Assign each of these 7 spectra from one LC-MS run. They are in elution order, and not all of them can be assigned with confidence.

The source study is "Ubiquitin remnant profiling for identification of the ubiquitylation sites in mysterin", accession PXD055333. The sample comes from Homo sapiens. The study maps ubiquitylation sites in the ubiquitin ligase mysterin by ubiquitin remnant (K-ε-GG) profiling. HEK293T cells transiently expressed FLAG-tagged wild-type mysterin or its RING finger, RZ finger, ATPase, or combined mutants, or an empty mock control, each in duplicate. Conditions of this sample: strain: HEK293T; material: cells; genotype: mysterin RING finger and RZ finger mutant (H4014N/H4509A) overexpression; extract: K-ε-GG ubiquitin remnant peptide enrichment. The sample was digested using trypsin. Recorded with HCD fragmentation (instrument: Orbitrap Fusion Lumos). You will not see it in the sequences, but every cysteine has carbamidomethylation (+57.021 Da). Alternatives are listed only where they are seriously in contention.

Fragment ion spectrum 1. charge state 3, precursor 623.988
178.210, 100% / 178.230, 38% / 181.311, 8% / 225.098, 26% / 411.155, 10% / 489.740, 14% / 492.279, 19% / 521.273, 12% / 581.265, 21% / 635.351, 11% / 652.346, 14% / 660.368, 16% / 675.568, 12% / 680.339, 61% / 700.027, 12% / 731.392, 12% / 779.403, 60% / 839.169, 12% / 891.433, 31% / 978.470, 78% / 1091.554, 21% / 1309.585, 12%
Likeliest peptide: SHIGDAVVISCAK[GG]DGVK (confidence 98%)
Fragment annotation:
- y8, 978.470
- b7, 680.339
- b8, 779.403
- y7, 891.433
- b2, 225.098
- b6, 581.265
- y9, 1091.554
- y5, 660.368
- y8^2, 489.740
- y6, 731.392

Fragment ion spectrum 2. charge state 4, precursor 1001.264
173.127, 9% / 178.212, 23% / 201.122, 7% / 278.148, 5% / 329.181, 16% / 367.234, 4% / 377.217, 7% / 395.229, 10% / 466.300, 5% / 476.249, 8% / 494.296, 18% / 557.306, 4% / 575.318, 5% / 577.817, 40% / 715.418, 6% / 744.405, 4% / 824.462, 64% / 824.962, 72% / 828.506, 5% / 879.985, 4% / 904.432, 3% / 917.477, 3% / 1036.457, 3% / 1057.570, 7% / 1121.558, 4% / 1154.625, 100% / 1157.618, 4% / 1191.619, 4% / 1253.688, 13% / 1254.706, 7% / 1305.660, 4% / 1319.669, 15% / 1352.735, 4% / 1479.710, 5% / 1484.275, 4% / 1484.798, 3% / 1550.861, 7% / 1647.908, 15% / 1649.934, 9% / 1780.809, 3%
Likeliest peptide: no peptide assigned

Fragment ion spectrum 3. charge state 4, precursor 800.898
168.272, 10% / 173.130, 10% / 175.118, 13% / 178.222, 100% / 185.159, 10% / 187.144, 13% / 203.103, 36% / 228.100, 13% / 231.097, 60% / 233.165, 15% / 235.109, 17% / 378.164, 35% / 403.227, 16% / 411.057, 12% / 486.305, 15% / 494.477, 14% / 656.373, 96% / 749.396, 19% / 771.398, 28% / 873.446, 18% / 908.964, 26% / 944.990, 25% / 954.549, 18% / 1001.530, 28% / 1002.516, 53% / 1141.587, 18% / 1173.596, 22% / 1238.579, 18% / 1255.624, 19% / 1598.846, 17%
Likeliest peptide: TEFLSFMNTELAAFTK[GG]NQK[GG]DPGVLDR (confidence 35%)
Fragment annotation:
- y6, 656.373
- b2, 231.097
- a2, 203.103
- b3, 378.164
- y7, 771.398
- y14^2, 908.964
- y11^2, 749.396
- y10, 1255.624
- y13^2, 873.446
- y9, 1141.587
- int. SF, 235.109
- y3, 403.227
- y1, 175.118

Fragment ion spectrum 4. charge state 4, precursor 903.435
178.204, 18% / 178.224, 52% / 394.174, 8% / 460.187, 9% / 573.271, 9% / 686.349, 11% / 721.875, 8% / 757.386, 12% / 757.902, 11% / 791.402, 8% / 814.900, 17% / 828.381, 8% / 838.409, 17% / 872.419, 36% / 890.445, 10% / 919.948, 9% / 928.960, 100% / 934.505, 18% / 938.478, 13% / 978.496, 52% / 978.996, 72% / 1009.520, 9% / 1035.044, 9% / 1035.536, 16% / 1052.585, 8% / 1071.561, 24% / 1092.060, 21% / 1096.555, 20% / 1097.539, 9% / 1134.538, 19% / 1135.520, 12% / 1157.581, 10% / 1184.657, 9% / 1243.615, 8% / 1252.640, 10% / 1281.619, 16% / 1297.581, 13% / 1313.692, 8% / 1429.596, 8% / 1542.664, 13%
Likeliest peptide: IEGCIIGFDEYMNLVLDDAEEIHSK[GG]TK[GG]SR (confidence 85%)
Fragment annotation:
- y14^2, 928.960
- y15^2 M+1, 978.996
- y15^2, 978.496
- y13^2, 872.419
- y7, 1071.561
- y17^2, 1092.060
- y6, 934.505
- y12^2, 814.900
- b13, 1542.664
- b11, 1297.581
- y11^2, 757.386
- b6, 686.349
- b8, 890.445
- y18^2, 1157.581
- y14-H2O^2, 919.948
- b5, 573.271
- b4, 460.187
- y16^2, 1035.044
- y8, 1184.657
- y10^2, 721.875
- y9, 1313.692

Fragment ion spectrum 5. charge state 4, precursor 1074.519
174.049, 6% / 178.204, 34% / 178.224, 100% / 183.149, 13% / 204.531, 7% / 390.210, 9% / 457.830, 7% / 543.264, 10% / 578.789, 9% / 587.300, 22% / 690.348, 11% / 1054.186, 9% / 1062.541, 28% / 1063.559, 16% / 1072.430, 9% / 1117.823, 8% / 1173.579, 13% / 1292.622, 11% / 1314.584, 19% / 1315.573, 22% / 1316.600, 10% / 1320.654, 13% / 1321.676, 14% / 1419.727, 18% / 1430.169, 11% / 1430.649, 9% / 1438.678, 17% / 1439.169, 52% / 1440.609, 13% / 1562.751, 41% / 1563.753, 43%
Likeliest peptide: K[GG]IGYNPDTVAFVPISGWNGDNMLEPSANMPWFK[GG]GWK (confidence 30%)
Fragment annotation:
- y24^2 M+1, 1439.169
- y12 M+1, 1563.753
- y12, 1562.751
- y7, 1062.541
- b10^2, 587.300
- b12, 1419.727
- y24^2, 1438.678
- b10, 1173.579
- b11, 1320.654
- b5, 690.348
- y24-NH3^2, 1430.169
- b9-NH3^2, 543.264
- b10-NH3^2, 578.789
- y3, 390.210

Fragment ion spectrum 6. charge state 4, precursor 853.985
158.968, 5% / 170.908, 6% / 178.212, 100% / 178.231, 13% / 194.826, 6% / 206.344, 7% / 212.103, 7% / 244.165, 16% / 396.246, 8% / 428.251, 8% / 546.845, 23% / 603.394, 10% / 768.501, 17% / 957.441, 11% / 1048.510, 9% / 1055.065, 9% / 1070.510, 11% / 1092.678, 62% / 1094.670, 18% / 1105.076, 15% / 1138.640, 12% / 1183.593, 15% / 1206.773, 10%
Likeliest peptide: NDEELNK[GG]LLGK[GG]VTIAQGGVLPNIQAVLLPK (confidence 30%)
Fragment annotation:
- y10, 1092.678
- y10^2, 546.845
- y7, 768.501
- y2, 244.165
- b9, 1183.593
- b7, 957.441
- b8, 1070.510
- y11^2, 603.394
- b18^2, 1055.065
- int. PN, 212.103

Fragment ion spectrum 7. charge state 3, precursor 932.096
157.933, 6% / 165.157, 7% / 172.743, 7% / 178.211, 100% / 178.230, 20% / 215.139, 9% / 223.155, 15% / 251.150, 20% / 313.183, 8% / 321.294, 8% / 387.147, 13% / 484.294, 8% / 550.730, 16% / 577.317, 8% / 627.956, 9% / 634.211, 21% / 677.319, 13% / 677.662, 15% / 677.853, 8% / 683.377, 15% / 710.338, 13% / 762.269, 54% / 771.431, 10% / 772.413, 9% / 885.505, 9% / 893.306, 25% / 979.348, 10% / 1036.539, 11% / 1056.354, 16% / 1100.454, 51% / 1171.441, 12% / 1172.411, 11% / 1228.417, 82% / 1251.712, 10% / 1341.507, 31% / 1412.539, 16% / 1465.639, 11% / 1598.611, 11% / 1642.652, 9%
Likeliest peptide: ELAQQIQK[GG]VVMALGDYMGASCHAC (confidence 90%)
Fragment annotation:
- y11, 1228.417
- y7, 762.269
- y12, 1341.507
- y8, 893.306
- y5, 634.211
- y13, 1412.539
- b6, 683.377
- y3, 387.147
- b8-NH3, 1036.539
- b10, 1251.712
- y15, 1642.652
- a2, 215.139